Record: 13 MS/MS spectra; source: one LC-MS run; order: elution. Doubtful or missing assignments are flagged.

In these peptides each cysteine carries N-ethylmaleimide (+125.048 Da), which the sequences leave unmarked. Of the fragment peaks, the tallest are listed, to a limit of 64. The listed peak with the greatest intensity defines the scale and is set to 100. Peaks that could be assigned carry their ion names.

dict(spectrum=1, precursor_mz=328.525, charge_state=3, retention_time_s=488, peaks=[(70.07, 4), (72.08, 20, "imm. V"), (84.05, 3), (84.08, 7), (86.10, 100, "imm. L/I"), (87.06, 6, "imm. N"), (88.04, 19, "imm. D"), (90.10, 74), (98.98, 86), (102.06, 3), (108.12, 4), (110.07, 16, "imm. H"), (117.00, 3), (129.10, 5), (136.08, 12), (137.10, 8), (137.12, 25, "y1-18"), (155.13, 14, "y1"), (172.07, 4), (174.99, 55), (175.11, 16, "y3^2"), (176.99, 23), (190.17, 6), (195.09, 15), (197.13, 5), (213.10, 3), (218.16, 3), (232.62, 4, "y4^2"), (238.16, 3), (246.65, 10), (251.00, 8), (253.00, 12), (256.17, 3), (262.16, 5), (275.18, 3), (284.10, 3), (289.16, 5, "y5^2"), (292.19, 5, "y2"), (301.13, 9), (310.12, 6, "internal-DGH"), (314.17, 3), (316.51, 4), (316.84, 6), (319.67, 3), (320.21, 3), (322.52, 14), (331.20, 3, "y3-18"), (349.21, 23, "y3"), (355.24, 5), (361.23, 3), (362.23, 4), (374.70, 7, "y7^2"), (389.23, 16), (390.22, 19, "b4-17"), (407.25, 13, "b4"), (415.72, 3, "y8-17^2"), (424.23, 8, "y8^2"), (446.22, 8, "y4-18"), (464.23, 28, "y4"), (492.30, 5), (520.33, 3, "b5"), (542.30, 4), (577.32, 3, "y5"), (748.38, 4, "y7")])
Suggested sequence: K[Label:13C(6)15N(2)]VGNLDGHK[Label:13C(6)15N(2)]
Probability correct: 0.99
Modified residues: a heavy SILAC label on K1 and a heavy SILAC label on K9
Protein: Malic enzyme (Men-b, E1JIZ4)
Residues: 383-391
Species: Drosophila melanogaster

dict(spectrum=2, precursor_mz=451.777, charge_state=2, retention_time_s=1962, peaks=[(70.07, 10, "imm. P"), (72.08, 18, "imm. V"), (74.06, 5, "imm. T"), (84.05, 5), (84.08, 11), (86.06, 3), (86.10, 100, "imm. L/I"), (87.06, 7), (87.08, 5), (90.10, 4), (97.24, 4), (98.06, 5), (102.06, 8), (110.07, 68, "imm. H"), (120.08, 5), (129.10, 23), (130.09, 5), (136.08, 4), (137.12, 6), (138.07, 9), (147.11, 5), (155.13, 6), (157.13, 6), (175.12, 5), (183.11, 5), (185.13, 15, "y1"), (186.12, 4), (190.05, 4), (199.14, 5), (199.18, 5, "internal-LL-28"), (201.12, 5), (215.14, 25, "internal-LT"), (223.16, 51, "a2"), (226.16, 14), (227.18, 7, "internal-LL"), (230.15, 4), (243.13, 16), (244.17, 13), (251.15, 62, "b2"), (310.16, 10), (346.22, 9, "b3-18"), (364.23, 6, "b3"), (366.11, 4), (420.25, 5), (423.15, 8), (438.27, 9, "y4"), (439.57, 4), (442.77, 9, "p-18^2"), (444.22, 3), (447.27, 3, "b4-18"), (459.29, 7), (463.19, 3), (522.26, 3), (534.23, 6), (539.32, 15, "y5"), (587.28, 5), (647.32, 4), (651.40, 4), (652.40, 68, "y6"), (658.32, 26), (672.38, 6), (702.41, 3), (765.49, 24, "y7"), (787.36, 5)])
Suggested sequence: HLLTPGVR[Label:13C(6)15N(4)]
Probability correct: 0.99
Modified residues: a heavy SILAC label on R8

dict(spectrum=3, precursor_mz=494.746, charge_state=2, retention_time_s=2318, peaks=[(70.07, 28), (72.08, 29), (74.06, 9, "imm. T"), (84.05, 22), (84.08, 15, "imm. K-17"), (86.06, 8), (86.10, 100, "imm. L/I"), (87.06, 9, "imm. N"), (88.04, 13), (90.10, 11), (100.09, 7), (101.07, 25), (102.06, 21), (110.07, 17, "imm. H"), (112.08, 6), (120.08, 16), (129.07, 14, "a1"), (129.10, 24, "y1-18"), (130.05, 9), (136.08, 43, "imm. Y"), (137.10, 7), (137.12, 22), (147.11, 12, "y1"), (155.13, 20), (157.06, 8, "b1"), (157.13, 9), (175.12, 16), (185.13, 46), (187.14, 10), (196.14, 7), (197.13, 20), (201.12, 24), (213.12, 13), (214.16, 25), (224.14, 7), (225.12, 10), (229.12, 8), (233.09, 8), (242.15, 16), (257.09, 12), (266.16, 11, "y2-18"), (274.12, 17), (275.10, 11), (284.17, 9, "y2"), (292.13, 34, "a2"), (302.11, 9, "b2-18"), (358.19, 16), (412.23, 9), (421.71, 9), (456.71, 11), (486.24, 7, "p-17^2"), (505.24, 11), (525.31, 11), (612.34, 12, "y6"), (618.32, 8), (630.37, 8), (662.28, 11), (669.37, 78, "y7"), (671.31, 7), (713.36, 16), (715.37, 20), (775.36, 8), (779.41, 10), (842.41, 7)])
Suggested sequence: [Acetyl]-NYGGTLGHK
Probability correct: 0.60

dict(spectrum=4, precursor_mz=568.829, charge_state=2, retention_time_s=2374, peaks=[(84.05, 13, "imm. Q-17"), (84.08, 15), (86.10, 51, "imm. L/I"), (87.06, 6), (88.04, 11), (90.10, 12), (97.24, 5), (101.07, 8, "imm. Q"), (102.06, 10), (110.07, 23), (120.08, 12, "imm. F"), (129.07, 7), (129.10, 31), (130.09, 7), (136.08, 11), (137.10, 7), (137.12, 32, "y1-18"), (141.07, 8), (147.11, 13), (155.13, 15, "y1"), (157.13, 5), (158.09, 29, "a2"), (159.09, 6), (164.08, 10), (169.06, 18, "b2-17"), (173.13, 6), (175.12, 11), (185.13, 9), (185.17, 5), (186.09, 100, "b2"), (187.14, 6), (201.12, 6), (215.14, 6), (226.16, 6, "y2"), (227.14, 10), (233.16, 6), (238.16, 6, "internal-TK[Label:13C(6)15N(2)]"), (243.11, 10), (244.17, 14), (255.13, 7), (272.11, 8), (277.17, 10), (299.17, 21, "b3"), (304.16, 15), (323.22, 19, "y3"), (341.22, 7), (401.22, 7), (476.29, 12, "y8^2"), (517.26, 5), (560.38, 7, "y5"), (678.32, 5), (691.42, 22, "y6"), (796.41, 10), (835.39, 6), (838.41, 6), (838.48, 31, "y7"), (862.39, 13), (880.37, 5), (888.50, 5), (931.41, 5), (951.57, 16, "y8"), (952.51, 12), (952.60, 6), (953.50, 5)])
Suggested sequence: GQLFMTK[Label:13C(6)15N(2)]PAK[Label:13C(6)15N(2)]
Probability correct: 0.99
Modified residues: a heavy SILAC label on K7 and a heavy SILAC label on K10
Protein: Integrator complex subunit 14 (IntS14, Q9VPY0)
Residues: 181-190
Species: Drosophila melanogaster

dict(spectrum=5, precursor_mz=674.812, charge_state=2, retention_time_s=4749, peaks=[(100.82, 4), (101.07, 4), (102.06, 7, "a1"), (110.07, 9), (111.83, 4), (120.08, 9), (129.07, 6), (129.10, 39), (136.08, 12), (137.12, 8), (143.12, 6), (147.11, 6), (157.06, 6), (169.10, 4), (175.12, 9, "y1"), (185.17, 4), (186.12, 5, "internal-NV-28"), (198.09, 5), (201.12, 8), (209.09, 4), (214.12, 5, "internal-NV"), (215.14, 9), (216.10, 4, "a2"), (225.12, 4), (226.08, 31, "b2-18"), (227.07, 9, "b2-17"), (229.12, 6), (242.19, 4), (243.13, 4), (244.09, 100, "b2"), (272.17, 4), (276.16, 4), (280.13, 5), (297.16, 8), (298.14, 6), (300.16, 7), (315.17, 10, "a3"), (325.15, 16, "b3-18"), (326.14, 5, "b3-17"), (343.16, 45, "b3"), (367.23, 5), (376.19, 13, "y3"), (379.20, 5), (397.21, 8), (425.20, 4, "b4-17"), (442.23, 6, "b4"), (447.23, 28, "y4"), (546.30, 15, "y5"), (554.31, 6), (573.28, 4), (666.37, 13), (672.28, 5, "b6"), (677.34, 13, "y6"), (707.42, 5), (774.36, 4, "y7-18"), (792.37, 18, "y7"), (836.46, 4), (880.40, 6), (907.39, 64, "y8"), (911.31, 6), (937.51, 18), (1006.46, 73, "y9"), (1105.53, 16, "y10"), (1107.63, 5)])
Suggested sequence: [Acetyl]-SNVVDDMVASNR
Probability correct: 0.75

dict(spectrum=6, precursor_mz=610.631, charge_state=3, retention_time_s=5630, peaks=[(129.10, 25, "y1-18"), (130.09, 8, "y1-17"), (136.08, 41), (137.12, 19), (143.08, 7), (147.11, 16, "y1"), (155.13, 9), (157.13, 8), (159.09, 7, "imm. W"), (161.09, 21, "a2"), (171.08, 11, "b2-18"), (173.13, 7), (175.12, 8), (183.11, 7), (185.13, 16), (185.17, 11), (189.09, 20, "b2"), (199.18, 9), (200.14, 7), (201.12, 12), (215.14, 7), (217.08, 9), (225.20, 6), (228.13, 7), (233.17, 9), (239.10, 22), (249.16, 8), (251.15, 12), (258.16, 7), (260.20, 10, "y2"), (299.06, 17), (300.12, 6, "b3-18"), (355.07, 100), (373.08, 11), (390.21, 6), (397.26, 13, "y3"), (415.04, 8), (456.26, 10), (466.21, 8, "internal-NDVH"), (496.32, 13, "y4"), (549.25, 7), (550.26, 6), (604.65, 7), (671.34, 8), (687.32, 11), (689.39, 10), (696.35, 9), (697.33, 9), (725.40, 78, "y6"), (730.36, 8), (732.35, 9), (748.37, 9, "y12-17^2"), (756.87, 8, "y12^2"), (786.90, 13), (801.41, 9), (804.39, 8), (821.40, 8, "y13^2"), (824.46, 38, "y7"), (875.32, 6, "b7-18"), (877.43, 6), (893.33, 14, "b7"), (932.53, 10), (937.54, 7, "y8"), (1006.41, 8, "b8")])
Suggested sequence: TSEQDW[Dioxidation]NLVNDVHLK
Probability correct: 0.85
Modified residues: dioxidation on W6
Protein: Peroxisomal multifunctional enzyme type 2 (Mfe2, Q9VXJ0)
Residues: 114-128
Species: Drosophila melanogaster

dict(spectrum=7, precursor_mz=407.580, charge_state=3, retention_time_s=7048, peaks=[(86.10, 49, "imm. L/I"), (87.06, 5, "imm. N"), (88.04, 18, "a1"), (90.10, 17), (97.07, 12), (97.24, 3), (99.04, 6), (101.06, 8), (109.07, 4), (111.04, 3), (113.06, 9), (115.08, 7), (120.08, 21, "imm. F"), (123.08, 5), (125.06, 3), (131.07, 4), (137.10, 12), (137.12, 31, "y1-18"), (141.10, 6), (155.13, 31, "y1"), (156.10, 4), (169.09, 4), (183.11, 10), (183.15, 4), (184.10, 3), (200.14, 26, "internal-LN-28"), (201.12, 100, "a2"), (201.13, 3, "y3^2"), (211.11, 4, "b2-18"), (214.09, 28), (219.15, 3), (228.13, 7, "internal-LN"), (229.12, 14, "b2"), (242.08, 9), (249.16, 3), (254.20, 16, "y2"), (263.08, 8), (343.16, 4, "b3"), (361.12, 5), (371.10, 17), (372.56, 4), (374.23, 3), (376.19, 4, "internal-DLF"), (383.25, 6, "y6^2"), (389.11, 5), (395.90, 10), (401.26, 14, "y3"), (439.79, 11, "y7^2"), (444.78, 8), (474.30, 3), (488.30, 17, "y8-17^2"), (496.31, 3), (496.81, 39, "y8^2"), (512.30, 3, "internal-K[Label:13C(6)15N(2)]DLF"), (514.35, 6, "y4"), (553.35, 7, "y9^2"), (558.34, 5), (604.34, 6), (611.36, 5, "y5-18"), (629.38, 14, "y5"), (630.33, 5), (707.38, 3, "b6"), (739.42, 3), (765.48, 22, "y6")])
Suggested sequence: DLNIK[Label:13C(6)15N(2)]DLFVK[Label:13C(6)15N(2)]
Probability correct: 0.99
Modified residues: a heavy SILAC label on K5 and a heavy SILAC label on K10
Protein: Glucose-6-phosphate isomerase (Pgi, P52029)
Residues: 27-36
Species: Drosophila melanogaster

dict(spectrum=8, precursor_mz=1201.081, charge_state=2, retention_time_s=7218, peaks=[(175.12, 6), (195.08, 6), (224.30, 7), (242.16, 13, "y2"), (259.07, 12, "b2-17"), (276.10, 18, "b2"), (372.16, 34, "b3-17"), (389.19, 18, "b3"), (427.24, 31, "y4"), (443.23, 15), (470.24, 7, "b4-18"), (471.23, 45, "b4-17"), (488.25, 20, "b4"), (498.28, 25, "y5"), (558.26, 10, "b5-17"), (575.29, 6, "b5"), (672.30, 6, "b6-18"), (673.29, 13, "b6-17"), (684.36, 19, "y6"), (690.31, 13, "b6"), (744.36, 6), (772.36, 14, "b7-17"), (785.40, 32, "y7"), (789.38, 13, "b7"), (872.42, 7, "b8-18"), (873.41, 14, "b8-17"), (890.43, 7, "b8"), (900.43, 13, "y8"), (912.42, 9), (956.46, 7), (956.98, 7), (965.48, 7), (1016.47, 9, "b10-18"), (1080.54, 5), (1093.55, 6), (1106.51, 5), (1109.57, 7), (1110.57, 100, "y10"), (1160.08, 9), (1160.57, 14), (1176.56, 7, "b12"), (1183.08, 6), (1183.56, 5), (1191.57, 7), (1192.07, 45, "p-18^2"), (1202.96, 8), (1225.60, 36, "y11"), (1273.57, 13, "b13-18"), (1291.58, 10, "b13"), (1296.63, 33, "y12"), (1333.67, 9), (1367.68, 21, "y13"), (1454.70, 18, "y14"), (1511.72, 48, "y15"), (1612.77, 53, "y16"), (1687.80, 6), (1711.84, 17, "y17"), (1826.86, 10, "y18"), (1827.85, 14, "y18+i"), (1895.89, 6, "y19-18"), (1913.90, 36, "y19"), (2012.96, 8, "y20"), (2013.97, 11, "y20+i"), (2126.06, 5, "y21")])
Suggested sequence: QM[Oxidation]LVSDVTGSAADPLDTWAGQSK[Label:13C(6)15N(2)]
Probability correct: 0.99
Modified residues: oxidation on M2 and a heavy SILAC label on K23

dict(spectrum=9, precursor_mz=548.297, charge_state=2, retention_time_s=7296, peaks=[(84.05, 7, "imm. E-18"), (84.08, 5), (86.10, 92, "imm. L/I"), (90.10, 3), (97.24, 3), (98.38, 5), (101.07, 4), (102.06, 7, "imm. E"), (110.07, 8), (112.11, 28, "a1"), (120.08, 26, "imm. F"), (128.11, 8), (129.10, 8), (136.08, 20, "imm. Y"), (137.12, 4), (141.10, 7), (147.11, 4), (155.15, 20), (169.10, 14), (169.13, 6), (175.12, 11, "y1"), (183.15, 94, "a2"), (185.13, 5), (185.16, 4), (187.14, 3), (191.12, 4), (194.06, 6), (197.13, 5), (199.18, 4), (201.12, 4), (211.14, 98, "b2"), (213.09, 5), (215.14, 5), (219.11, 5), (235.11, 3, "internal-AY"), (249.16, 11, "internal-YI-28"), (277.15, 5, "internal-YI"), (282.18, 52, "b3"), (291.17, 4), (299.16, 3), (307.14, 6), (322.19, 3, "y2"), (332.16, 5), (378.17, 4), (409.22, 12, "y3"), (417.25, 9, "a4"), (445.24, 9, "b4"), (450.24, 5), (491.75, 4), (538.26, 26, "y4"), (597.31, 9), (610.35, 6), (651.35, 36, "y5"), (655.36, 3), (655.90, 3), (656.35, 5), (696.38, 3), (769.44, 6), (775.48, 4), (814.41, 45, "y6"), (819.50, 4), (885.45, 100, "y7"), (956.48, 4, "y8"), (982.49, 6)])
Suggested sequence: [Delta:H(2)C(2)]-IAAYIESFR
Probability correct: 0.80

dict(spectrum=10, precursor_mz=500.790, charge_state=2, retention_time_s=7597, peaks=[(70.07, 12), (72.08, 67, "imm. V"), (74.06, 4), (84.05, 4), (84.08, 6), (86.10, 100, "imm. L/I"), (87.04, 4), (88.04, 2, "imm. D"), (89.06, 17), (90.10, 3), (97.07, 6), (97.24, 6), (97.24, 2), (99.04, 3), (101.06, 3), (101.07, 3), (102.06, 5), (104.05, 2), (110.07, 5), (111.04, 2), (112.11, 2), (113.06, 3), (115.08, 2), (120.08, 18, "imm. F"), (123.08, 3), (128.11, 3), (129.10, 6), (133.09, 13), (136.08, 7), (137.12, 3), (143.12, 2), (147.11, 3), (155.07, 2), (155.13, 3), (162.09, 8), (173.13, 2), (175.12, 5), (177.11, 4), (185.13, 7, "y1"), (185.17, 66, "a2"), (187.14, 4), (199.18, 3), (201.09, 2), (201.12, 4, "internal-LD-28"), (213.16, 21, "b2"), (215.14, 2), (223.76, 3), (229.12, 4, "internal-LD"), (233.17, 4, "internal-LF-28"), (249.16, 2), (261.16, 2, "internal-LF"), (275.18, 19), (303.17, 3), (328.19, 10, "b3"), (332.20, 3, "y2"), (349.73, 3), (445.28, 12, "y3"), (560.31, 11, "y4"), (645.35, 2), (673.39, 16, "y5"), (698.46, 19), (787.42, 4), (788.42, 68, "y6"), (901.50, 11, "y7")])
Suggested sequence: VLDLDLFR[Label:13C(6)15N(4)]
Probability correct: 0.99
Modified residues: a heavy SILAC label on R8
Protein: serine--tRNA ligase (SerRS, Q9VQL1)
Residues: 2-9
Species: Drosophila melanogaster

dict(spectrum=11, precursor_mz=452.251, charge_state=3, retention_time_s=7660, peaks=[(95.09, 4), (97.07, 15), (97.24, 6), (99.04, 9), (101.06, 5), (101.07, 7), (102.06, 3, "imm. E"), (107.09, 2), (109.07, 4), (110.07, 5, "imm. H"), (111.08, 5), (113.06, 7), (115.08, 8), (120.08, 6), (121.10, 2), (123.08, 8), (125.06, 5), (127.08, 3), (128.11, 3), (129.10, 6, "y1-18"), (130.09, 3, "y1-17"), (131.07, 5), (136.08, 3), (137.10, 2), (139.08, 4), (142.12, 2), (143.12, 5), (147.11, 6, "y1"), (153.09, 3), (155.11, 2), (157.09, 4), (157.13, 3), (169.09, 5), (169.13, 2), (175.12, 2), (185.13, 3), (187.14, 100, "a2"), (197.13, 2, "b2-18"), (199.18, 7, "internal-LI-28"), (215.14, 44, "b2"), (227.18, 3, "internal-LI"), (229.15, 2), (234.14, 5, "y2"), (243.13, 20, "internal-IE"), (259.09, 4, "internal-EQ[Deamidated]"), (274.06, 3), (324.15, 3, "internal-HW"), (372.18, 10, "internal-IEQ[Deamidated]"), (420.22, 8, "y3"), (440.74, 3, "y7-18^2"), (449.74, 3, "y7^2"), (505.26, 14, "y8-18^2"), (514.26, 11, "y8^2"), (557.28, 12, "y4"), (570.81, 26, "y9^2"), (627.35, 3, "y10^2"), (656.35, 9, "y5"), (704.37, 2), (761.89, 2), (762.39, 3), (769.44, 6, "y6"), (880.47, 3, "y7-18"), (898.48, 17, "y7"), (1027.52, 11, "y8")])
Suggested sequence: TLIEQ[Deamidated]LVHWSK
Probability correct: 0.99
Modified residues: deamidation on Q5
Protein: GTPase-GDP dissociation stimulator vimar (vimar, A1Z6S7)
Residues: 446-456
Species: Drosophila melanogaster

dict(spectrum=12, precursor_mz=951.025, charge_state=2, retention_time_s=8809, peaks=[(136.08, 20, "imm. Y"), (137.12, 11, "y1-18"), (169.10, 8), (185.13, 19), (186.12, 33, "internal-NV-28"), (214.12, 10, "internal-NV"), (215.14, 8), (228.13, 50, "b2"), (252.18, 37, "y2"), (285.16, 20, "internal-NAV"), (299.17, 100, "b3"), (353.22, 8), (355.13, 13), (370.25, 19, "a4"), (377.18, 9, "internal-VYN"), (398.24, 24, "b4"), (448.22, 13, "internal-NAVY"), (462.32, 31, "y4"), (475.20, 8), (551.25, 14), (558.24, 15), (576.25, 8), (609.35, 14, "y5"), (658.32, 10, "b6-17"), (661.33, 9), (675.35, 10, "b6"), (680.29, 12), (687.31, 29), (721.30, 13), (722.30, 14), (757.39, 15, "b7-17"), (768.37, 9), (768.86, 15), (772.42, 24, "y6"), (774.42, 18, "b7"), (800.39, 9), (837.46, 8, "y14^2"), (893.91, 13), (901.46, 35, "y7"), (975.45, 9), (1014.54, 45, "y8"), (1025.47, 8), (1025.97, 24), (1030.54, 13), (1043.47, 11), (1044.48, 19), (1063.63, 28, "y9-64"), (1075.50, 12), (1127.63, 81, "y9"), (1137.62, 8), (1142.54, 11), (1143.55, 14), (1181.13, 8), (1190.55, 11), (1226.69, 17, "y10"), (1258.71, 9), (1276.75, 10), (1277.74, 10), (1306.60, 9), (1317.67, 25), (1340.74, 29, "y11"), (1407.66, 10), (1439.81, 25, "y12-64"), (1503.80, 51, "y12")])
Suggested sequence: INAVYNVLLEYM[Oxidation]PLPK[Label:13C(6)15N(2)]
Probability correct: 0.99
Modified residues: oxidation on M12 and a heavy SILAC label on K16
Protein: Apoptosis inhibitor 5 homolog (cass, Q9V431)
Residues: 314-329
Species: Drosophila melanogaster

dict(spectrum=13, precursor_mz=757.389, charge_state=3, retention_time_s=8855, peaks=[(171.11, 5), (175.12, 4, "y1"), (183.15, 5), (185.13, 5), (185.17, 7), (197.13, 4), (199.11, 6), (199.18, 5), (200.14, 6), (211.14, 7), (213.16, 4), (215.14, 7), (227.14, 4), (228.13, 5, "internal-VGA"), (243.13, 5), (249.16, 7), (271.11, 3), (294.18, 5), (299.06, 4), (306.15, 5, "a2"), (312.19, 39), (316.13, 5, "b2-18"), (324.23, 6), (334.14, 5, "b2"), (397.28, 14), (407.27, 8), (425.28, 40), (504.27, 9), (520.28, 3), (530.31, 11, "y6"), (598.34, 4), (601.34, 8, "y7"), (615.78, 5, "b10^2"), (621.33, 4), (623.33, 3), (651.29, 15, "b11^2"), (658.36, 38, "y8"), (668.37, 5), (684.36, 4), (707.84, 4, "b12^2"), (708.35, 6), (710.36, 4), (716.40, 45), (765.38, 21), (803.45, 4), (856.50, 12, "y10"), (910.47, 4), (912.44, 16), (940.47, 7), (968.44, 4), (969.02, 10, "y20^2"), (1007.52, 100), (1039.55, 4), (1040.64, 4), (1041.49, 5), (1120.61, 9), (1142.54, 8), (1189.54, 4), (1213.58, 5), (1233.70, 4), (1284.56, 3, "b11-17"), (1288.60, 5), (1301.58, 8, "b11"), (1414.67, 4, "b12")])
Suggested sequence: [Acetyl]-QYPVVDHAYDAIVVGAGGAGLR
Probability correct: 0.40

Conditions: organism=Drosophila melanogaster. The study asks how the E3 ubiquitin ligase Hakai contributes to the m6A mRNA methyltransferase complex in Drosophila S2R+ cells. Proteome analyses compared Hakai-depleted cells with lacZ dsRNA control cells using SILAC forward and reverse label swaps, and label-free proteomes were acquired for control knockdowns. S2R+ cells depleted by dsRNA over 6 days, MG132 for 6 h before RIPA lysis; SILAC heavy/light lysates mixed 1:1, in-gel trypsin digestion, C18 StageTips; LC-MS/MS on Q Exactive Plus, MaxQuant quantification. Recorded for this sample: strain: S2R+; material: cells; silac mix: Hakai knockdown (heavy) vs lacZ control knockdown (light), forward. The protease here was trypsin. Spectra from Q Exactive Plus, fragmentation method HCD.